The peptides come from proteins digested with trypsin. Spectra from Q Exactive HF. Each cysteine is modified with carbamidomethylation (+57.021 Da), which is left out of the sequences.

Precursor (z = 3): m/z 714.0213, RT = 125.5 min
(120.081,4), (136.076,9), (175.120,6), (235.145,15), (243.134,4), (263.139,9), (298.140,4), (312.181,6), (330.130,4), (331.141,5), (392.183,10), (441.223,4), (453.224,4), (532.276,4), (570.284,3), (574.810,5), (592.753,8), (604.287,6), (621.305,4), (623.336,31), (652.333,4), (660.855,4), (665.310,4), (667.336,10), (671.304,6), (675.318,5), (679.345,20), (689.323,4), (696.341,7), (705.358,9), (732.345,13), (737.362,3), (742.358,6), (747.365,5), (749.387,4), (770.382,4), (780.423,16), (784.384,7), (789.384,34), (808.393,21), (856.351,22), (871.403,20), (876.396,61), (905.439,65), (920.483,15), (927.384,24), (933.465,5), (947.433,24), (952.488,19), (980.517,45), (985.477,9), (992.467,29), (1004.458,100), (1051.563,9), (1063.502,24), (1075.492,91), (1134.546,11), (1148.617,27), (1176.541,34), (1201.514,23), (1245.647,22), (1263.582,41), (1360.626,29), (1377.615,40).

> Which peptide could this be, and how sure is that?
1. LAGEAAGPLPEAASPEFVEER [strong]

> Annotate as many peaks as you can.
175.120 = y1 +R | 532.276 = y4 +VEE | 679.345 = y5 +F | 808.393 = y6 +E | 905.439 = y7 +P | 453.224 = y7^2 | 992.467 = y8 +S | 1063.502 = y9 +A | 1134.546 = y10 +A | 1263.582 = y11 +E | 1360.626 = y12 +P | 737.362 = y13^2 +L | 570.284 = b7 | 667.336 = b8 +P | 780.423 = b9 +L | 1148.617 = b13 | 298.140 = internal PEA | 120.081 = Imm-F
Probable second peptide in the scan: YVELFLNSTAGASGGAYEHR (3+), giving 263.139 = b2 | 392.183 = b3 | 441.223 = y3 | 604.287 = y4 | 652.333 = b5 | 675.318 = y5 | 732.345 = y6 | 876.396 = y8 | 947.433 = y9 | 1004.458 = y10 | 1075.492 = y11 | 1176.541 = y12 | 1377.615 = y14